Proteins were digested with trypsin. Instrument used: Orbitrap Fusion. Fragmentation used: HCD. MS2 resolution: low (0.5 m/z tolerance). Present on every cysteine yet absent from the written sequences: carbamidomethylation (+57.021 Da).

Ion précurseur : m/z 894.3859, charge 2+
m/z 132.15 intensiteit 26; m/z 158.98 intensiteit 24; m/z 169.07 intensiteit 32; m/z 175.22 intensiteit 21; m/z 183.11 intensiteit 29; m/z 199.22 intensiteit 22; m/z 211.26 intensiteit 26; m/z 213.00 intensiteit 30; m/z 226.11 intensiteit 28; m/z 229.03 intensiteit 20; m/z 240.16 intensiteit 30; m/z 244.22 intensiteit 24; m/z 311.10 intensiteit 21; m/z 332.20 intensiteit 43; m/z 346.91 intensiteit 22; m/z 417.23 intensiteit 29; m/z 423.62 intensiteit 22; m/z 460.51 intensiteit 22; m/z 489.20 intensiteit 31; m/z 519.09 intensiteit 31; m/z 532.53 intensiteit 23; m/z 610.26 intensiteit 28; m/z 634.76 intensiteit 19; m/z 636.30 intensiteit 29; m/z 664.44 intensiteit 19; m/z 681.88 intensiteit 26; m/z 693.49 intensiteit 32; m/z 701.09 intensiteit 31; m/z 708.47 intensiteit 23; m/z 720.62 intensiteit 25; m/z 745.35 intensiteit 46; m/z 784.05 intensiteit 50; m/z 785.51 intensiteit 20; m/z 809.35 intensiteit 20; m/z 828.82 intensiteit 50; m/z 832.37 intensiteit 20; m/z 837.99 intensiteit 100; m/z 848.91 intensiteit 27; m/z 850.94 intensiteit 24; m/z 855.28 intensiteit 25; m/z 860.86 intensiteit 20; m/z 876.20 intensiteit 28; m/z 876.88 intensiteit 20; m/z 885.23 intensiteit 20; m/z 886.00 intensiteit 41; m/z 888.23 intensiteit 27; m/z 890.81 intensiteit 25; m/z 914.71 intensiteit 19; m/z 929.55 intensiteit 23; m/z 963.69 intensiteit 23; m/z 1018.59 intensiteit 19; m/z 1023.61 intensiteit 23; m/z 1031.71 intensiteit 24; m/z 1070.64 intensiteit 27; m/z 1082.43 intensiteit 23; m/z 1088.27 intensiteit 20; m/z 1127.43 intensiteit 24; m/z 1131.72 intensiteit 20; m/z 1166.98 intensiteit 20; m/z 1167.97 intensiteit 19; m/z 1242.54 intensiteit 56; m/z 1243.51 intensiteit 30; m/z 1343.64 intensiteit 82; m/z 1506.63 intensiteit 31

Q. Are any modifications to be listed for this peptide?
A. No reportable modification.

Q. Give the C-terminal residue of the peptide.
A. Residue: arginine (R).

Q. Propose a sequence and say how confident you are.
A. LPAYTCDNCGFWQR
Probability correct: 0.99

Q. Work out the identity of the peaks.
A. y13^2 at 837.99; y10 at 1343.64; y9 at 1242.54; y5 at 693.49; y3 at 489.20; y11 at 1506.63; y9 isotope at 1243.51; a2 at 183.11; y4 at 636.30; a4 at 417.23; b2 at 211.26; imm W at 158.98; y8 at 1082.43; y1 at 175.22; prec-H2O^2 at 885.23

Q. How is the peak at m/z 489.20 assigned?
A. The peak at m/z 489.20 is the ion y3, which here means the last 3 residues (WQR), charge 1+.

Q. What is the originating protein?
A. Metallo-beta-lactamase domain-containing protein (KEC54_25875, A0AAX3WGE7), residues 13 to 26; the same sequence is also encoded elsewhere (other genes: 2).

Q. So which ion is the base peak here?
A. Peak m/z 837.99 -> y13^2: the last 13 residues (PAYTCDNCGFWQR), charge 2+.

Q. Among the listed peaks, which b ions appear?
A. b2.